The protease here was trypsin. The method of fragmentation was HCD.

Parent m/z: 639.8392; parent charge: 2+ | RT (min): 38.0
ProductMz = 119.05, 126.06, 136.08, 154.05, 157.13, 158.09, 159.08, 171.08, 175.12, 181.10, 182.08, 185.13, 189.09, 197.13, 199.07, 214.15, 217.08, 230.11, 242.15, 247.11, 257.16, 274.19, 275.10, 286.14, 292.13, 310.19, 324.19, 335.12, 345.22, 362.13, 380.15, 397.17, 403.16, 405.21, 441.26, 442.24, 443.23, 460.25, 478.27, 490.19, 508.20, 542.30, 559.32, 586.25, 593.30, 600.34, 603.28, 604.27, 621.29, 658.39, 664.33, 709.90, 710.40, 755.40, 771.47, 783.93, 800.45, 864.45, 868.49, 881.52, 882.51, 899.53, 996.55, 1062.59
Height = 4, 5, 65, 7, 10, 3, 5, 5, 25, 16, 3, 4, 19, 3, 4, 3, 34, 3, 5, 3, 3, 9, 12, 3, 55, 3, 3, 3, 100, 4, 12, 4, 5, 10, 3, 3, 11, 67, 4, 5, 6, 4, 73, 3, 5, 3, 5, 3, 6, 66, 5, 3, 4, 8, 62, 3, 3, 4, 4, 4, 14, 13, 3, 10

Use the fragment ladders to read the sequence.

The precursor appears at m/z 639.8392 with charge 2+; its neutral mass is 1277.664 Da.

y series, C-terminal residue first, counted from water plus a proton (19.018):
y1 175.12: +156.10 = R
y2 274.19: +99.07 = V
y3 345.22: +71.03 = A
y4 460.25: +115.03 = a mass that would fit D
y5 559.32: +99.07 = V
y6 658.39: +99.07 = V
y7 771.47: +113.08 = L/I
y8 899.53: +128.06 = Q
y9 1062.59: +163.06 = Y
Difference between MH+ and the last y ion: 216.08 = tentatively D + T, or E + S, order unknown

Series: b; read from: N-terminus; start: a proton (1.007):
b2 217.08: +216.07 = tentatively D + T, or E + S, order unknown
b3 380.15: +163.07 = Y
b4 508.20: +128.05 = Q
b5 621.29: +113.09 = L/I

These steps get as far as <216.07>YQLVV<115.03>AVR, leaving the gaps open. Each L may be isoleucine.

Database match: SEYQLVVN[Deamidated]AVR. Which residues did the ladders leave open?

216.07 = SE (calculated 216.075)
115.03 = N[Deamidated] (calculated 115.027)
Peptide mass: 1277.662 Da (calculated).

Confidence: confident, 99%
Peaks accounted for:
  136.08 immonium Y
  158.09 y1-NH3
  175.12 y1
  189.09 a2
  199.07 b2-H2O
  214.15 int QL-CO
  217.08 b2
  242.15 int QL
  257.16 y2-NH3
  274.19 y2
  286.14 int VN[Deamidated]A
  292.13 int YQ
  345.22 y3
  362.13 b3-H2O
  380.15 b3
  405.21 int YQL
  442.24 y4-H2O
  443.23 y4-NH3
  460.25 y4
  490.19 b4-H2O
  508.20 b4
  542.30 y5-NH3
  559.32 y5
  593.30 a5
  603.28 b5-H2O
  621.29 b5
  658.39 y6
  771.47 y7
  882.51 y8-NH3
  899.53 y8
  1062.59 y9